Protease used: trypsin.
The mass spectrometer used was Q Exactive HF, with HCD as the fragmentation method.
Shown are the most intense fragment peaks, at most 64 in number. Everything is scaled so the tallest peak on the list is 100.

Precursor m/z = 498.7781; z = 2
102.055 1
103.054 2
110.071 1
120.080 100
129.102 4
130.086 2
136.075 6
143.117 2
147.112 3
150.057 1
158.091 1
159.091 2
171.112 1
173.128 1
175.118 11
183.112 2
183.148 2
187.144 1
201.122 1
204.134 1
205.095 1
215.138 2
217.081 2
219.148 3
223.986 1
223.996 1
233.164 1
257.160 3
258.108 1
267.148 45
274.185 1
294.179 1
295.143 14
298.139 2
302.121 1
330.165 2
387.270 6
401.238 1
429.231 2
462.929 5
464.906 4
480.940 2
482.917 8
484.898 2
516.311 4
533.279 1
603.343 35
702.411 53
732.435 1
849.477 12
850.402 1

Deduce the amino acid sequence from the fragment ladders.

The precursor is at m/z 498.7781, its charge is 2+, and its neutral mass is 995.542 Da.

y series (read from the C-terminus; start 19.018, water plus a proton):
y1 175.118: +156.100 = R
y2 274.185: +99.067 = V
y3 387.270: +113.085 = L/I
y4 516.311: +129.041 = E
y5 603.343: +87.032 = S
y6 702.411: +99.068 = V
y7 849.477: +147.066 = F
MH+ - last y ion: 147.07 = F

The matching sequence is FFVSEIVR, which has a calculated mass of 995.544 Da. These steps cannot tell L from I.

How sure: 99%
Fragment ions: Imm-E 102.06, Imm-F 120.08, y1-NH3 158.09, y1 175.12, SE internal 217.08, y2-NH3 257.16, a2 267.15, y2 274.19, b2 295.14, SEI internal 330.17, y3 387.27, VSEI internal 429.23, y4 516.31, y5 603.34, y6 702.41, y7 849.48